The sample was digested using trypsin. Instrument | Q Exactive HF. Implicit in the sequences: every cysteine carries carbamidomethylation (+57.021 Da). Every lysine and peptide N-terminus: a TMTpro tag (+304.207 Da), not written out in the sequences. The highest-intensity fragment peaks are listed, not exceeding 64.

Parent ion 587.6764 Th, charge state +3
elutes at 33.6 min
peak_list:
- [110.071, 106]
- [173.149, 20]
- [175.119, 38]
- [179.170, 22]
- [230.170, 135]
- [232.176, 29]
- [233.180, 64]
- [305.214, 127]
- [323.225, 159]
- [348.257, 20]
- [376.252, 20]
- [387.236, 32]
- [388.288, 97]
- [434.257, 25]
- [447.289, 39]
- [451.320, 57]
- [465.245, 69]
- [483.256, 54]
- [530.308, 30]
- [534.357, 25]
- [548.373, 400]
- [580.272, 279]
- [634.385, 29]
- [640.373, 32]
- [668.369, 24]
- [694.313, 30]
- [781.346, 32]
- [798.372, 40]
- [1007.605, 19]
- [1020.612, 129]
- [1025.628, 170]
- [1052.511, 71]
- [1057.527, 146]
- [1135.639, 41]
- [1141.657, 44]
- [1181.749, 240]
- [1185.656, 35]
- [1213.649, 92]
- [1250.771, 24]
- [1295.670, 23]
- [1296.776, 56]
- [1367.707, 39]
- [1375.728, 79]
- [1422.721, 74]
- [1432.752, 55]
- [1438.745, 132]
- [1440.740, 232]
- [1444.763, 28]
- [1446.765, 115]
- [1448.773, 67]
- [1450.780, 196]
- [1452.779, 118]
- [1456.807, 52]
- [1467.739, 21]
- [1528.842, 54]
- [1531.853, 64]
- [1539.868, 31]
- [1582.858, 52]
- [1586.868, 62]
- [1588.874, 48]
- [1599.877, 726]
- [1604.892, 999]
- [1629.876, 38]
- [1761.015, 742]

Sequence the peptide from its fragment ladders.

Precursor m/z = 587.6764, charge = 3+, neutral mass = 1760.007 Da.

y series, C-terminal end first, starting from the mass of water plus a proton (19.018):
y1 451.320: +432.302 = K(+304.21)
y2 548.373: +97.053 = P
y ion 1181.749: +633.376 = a gap that this step does not resolve
y ion 1296.776: +115.027 = a gap consistent with D
The whole peptide (MH+) lies 464.24 above the last y ion, matching C(+57.02) with the terminal +304.21

From a start of one proton (1.007), the b ions read from the N-terminal end:
b1 465.245: +464.238 = C(+57.02) with the terminal +304.21
b2 580.272: +115.027 = a gap consistent with D
b3 694.313: +114.041 = N
b4 781.346: +87.033 = S
b5 1213.649: +432.303 = K(+304.21)
Remaining mass between the last b ion and MH+ - H2O: 529.36 = a mass that would fit K(+304.21) + P

These steps get as far as C<gap 115.027>NSKPK, leaving the gaps open.

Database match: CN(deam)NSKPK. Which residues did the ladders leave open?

N(deam) weighs 115.027, for the gap of 115.027.
Total: 1760.007 Da calculated, 1760.007 Da from the precursor.

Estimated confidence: near certain
Fragment ions: 1761.015 -> p; 548.373 -> y2; 580.272 -> b2; 1181.749 -> y5; 305.214 -> intact tag; 1213.649 -> b5; 465.245 -> b1; 451.320 -> y1; 1296.776 -> y6; 1185.656 -> a5; 640.373 -> y6-NH3++; 781.346 -> b4; 694.313 -> b3; 534.357 -> y4++